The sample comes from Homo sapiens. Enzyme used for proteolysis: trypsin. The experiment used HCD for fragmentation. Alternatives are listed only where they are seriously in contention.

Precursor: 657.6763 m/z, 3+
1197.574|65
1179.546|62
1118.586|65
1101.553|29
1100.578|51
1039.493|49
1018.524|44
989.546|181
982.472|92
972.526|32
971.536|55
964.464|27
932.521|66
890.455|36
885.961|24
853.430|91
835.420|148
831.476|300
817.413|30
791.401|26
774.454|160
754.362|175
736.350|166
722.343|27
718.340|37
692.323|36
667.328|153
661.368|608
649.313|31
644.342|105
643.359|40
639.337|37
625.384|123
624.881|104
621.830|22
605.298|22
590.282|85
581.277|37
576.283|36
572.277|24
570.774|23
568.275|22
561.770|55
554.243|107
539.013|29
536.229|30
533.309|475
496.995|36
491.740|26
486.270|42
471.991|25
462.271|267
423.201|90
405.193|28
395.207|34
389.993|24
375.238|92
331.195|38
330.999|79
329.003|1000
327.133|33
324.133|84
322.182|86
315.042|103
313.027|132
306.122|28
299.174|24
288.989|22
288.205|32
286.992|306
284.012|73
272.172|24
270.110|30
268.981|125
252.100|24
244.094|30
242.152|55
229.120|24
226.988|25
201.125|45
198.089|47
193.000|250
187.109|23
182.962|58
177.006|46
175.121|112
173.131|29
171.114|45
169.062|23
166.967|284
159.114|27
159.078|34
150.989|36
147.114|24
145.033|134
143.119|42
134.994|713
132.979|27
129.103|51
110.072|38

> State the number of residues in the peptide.
19 residues in total.

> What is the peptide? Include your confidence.
EGHVMLSVEGTGLQASSLR
How sure: high, 99%

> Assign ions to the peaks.
661.368 -> y6, 533.309 -> y5, 831.476 -> y8, 462.271 -> y4, 989.546 -> y10, 754.362 -> b7, 736.350 -> b7-H2O, 774.454 -> y7, 667.328 -> b6, 835.420 -> b8-H2O, 175.121 -> y1, 554.243 -> b5, 644.342 -> y6-NH3, 375.238 -> y3, 982.472 -> b9, 853.430 -> b8, 423.201 -> b4, 322.182 -> y6-H2O++, 590.282 -> b12-H2O++, 324.133 -> b3, 932.521 -> y9, 1197.574 -> b12, 1118.586 -> y11, 1179.546 -> b12-H2O, 242.152 -> int. LQ, 971.536 -> y10-H2O, 561.770 -> b11-H2O++, 1100.578 -> y11-H2O, 1039.493 -> b10, 201.125 -> int. LS, 171.114 -> int. GL, 143.119 -> int. GL-CO, 486.270 -> y10-H2O++, 643.359 -> y6-H2O, 110.072 -> H immonium, 639.337 -> a6, 159.078 -> a2, 395.207 -> a4, 288.205 -> y2, 972.526 -> y10-NH3, 649.313 -> b6-H2O, 536.229 -> b5-H2O, 1101.553 -> y11-NH3, 173.131 -> int. LS-CO, 405.193 -> b4-H2O, 306.122 -> b3-H2O, 159.114 -> int. SV-CO, 964.464 -> b9-H2O, 491.740 -> b9++, 299.174 -> int. GLQ, 229.120 -> int. VE, 169.062 -> b2-H2O, 570.774 -> b11++, 187.109 -> int. SV

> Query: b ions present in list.
b3, b4, b5, b6, b7, b8, b9, b10, b11 and b12.